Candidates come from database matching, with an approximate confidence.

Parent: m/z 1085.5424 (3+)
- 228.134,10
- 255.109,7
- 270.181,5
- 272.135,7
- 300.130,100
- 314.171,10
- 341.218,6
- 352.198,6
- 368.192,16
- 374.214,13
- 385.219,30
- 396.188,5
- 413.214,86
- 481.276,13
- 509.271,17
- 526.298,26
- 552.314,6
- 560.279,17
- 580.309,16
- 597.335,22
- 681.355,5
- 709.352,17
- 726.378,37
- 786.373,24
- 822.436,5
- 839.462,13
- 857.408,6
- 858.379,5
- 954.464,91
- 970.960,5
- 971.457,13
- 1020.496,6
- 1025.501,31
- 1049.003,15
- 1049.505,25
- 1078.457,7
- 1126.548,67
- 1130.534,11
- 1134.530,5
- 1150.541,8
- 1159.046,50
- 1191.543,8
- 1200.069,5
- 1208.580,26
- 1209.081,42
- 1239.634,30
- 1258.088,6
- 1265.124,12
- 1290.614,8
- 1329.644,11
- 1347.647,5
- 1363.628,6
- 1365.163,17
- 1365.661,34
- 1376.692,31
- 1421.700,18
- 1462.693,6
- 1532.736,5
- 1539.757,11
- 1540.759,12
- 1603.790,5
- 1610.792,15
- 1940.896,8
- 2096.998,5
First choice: [Carbamidomethyl]-GANILAEIVGYGVTNDAYHITAPAPEGEGAAR
P(correct): 40%
Competing matches: none close
Peak identities: int(NI) 228.134; int(IVG) 270.181; a(3)+ 272.135; b(3)+ 300.130; int(LAE) 314.171; int(NIL) 341.218; int(HIT) 352.198; y(4)+ 374.214; a(4)+ 385.219; b(4)-NH3+ 396.188; b(4)+ 413.214; b(5)-NH3+ 509.271; b(5)+ 526.298; y(6)+ 560.279; b(6)-NH3+ 580.309; b(6)+ 597.335; b(7)-NH3+ 709.352; b(7)+ 726.378; y(8)+ 786.373; b(8)-NH3+ 822.436; b(8)+ 839.462; y(9)+ 857.408; y(10)+ 954.464; y(19)++ 970.960; y(20)++ 1020.496; y(11)+ 1025.501; y(21)++ 1049.003; y(21)++ iso1 1049.505; y(12)+ 1126.548; y(22)++ 1130.534; y(23)-NH3++ 1150.541; y(23)++ 1159.046; y(24)-NH3++ 1200.069; y(24)++ 1208.580; y(24)++ iso1 1209.081; y(13)+ 1239.634; y(25)++ 1265.124; y(26)++ 1329.644; y(27)++ 1365.163; y(27)++ iso1 1365.661; y(14)+ 1376.692; y(28)++ 1421.700; y(15)+ 1539.757; b(31)++ 1540.759; y(16)+ 1610.792; y(19)+ 1940.896; y(21)+ 2096.998

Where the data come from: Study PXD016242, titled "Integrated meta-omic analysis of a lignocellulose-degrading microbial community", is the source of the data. Sample details: organism: SEM1b microbial consortium (Ruminiclostridium thermocellum, Coprothermobacter proteolyticus, Methanothermobacter thermautotrophicus and others); material: cells from culture; medium: spruce cellulose medium; time: 23 h. Enzymatic digestion was performed using trypsin. Peptides were fragmented with HCD and the spectra were recorded on Q Exactive.